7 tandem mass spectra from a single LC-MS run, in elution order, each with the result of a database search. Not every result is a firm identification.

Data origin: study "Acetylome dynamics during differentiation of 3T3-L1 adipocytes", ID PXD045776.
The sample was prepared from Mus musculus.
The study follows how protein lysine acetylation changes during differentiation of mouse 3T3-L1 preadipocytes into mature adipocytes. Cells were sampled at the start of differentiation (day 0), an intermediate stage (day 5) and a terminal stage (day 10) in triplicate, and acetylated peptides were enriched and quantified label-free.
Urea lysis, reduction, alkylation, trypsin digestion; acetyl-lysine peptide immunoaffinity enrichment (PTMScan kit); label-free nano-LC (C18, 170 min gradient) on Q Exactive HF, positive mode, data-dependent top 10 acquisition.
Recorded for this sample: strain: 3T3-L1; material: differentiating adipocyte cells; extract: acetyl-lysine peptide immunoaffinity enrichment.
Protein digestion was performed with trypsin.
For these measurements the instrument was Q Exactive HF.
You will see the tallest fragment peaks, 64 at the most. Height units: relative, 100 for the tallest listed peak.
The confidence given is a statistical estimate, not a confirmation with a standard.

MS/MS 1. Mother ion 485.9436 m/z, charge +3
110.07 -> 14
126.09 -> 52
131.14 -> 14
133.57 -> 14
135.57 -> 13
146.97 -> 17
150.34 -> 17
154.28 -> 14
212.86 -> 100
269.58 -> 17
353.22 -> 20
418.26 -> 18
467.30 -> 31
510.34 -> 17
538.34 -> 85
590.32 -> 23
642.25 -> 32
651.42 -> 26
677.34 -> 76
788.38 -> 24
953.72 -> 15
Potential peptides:
1. KGPALAIQSGDK[+42.0106]TK (0.80)
2. KGPALAIQSGDKTK[+42.0106] (0.05)
Interpreted peaks for the first candidate:
m/z 126.09: immonium K(ac)-NH3
m/z 353.22: int. PALA
m/z 418.26: y3+
m/z 467.30: b5+
m/z 510.34: a6+
m/z 538.34: b6+
m/z 590.32: y5+
m/z 651.42: b7+
m/z 677.34: y6+
m/z 788.38: y7-NH3+

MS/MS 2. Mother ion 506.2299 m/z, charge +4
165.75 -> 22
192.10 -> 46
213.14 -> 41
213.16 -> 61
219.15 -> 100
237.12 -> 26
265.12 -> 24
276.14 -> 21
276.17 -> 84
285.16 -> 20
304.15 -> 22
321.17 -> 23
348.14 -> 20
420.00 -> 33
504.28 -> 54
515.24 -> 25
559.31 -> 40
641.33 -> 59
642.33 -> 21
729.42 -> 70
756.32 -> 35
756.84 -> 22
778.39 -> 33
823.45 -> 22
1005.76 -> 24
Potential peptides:
1. FVYTC[+57.0215]NEC[+57.0215]K[+42.0106]HHVETR (0.90)
Calculated mass: 2020.8884 Da
Backbone bonds with an ion: 5 of 14
Interpreted peaks:
m/z 219.15: a2+
m/z 237.12: int. YT-CO
m/z 265.12: int. YT
m/z 276.17: y2+
m/z 321.17: y5++
m/z 504.28: y4+
m/z 641.33: y5+
m/z 756.32: y11++
m/z 778.39: y6+

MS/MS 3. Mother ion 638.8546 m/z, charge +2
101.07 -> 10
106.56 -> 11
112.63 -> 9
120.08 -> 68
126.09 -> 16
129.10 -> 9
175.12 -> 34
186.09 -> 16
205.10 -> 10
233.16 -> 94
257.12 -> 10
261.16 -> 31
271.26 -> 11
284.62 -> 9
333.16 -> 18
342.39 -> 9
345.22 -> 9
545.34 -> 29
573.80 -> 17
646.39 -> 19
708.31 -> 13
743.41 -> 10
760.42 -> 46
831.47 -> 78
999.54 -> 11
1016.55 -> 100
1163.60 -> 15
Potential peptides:
1. IFGQANTSLK[+42.0106]R (0.99)
Calculated mass: 1275.6935 Da
Backbone bonds with an ion: 8 of 10
Interpreted peaks:
m/z 101.07: immonium Q
m/z 120.08: immonium F
m/z 126.09: immonium K(ac)-NH3
m/z 175.12: y1+
m/z 186.09: int. GQ
m/z 205.10: int. FG
m/z 233.16: a2+
m/z 257.12: int. GQA
m/z 261.16: b2+
m/z 333.16: int. FGQ
m/z 345.22: y2+
m/z 545.34: y4+
m/z 573.80: y10-NH3++
m/z 646.39: y5+
m/z 743.41: y6-NH3+
m/z 760.42: y6+
m/z 831.47: y7+
m/z 999.54: y9-NH3+
m/z 1016.55: y9+
m/z 1163.60: y10+

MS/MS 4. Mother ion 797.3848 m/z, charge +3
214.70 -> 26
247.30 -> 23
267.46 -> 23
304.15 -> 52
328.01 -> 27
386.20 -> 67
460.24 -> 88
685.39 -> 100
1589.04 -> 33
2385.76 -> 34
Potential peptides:
1. SGAK[+42.0106]LGSDGAEESMETLPKPSEK (0.55)
Interpreted peaks:
m/z 386.20: b4+
m/z 460.24: y4+
m/z 685.39: y6+

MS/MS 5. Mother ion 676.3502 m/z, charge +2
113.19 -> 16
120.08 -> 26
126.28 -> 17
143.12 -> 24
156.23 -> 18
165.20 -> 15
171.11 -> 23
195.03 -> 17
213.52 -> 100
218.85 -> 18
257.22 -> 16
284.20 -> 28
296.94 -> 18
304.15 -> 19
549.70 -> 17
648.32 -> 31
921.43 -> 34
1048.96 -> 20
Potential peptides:
1. AVLFC[+57.0215]LSEDK[+42.0106]K (0.75)
2. AVLFC[+57.0215]LSEDKK[+42.0106] (0.15)
Interpreted peaks for the first candidate:
m/z 120.08: immonium F
m/z 143.12: a2+
m/z 171.11: b2+
m/z 284.20: b3+
m/z 648.32: y5+
m/z 921.43: y7+

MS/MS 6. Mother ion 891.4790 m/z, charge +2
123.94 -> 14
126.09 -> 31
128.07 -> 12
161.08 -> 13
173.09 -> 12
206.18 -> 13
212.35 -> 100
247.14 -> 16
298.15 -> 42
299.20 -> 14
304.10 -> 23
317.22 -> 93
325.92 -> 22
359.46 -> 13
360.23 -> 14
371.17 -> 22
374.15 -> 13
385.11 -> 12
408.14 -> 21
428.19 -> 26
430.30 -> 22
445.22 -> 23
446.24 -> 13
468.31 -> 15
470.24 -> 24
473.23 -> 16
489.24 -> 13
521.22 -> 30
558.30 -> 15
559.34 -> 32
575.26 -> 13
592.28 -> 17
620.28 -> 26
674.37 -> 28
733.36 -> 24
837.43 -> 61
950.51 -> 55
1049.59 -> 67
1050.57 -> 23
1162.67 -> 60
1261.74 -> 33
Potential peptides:
1. GMGGAFVLVLYDEIK[+42.0106]K (0.90)
2. GMGGAFVLVLYDEIKK[+42.0106] (0.05)
Calculated mass: 1780.9433 Da
Backbone bonds with an ion: 10 of 15
Interpreted peaks for the first candidate:
m/z 126.09: immonium K(ac)-NH3
m/z 161.08: a2+
m/z 247.14: int. FV
m/z 317.22: y2+
m/z 360.23: int. FVL
m/z 374.15: b5+
m/z 408.14: int. YDE
m/z 430.30: y3+
m/z 521.22: b6+
m/z 559.34: y4+
m/z 620.28: b7+
m/z 674.37: y5+
m/z 733.36: b8+
m/z 837.43: y6+
m/z 950.51: y7+
m/z 1049.59: y8+
m/z 1162.67: y9+
m/z 1261.74: y10+

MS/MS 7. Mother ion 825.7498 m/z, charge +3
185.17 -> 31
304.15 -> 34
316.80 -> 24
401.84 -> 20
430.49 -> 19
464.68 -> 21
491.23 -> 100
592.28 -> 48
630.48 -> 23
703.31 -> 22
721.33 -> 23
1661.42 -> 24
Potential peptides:
1. LVSDEMVVELIEK[+42.0106]NLETPSC[+57.0215]K (0.55)
Interpreted peaks:
m/z 185.17: a2+
m/z 491.23: y4+
m/z 592.28: y5+
m/z 703.31: y6-H2O+
m/z 721.33: y6+